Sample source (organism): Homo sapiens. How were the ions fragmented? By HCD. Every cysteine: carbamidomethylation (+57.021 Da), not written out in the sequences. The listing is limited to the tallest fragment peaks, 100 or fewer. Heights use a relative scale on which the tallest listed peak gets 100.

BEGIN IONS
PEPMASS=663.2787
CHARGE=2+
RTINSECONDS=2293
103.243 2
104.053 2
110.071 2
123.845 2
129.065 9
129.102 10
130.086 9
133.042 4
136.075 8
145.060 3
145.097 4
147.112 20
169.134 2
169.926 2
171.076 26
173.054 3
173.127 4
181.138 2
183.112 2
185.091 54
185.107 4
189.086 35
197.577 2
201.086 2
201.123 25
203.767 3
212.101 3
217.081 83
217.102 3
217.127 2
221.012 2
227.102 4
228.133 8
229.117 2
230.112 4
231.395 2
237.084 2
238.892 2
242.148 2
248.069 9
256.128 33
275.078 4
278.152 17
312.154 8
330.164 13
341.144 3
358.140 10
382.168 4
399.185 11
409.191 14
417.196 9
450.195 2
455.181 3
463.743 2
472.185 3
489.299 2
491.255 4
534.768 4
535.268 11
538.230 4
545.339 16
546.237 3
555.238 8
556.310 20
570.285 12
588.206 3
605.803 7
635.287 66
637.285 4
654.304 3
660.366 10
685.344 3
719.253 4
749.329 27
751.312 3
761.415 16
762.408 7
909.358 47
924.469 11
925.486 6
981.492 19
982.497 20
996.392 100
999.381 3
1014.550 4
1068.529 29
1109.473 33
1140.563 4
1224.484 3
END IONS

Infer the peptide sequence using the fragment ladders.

For precursor m/z 663.2787 and charge 2+: neutral mass 1324.543 Da.

y series, reading in from the C-terminus, initial value water plus a proton (19.018):
y1 147.112: +128.094 = K
y2 278.152: +131.040 = M
y3 409.191: +131.039 = M
y4 538.230: +129.039 = E
y5 635.287: +97.057 = P
y6 749.329: +114.042 = N
y7 909.358: +160.029 = C(+57.02)
y8 996.392: +87.034 = S
y9 1109.473: +113.081 = L/I
Gap from the last y ion to MH+: 216.08 = a gap consistent with D + T, or E + S

b series, N-terminal end first, starting from the mass of a proton (1.007):
b2 217.081: +216.074 = a gap consistent with D + T, or E + S
b3 330.164: +113.083 = L/I
b4 417.196: +87.032 = S

From these steps alone: [gap 216.074]LSCNPEMMK. L stands for leucine or isoleucine, which have the same mass.

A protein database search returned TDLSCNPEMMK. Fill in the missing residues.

216.074: TD, 216.075 by calculation
Whole peptide: calculated 1324.546 Da, measured 1324.543.

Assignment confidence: 99%
Fragment assignments: {"immonium M": 104.053, "y1-H2O": 129.102, "y1-NH3": 130.086, "immonium C(cam)": 133.042, "y1": 147.112, "internal LS-CO": 173.127, "internal LS-H2O": 183.112, "a2": 189.086, "internal LS": 201.123, "internal NP": 212.101, "b2": 217.081, "internal PE": 227.102, "internal DL": 229.117, "internal SC": 248.069, "internal CN": 275.078, "y2": 278.152, "b3-H2O": 312.154, "b3": 330.164, "internal NPE": 341.144, "internal PEM": 358.140, "b4-H2O": 399.185, "y3": 409.191, "b4": 417.196, "y7²⁺": 455.181, "internal NPEM": 472.185, "y4": 538.230, "y9-H2O²⁺": 546.237, "y9²⁺": 555.238, "y5": 635.287, "y6": 749.329, "y7": 909.358, "y8": 996.392, "y9": 1109.473}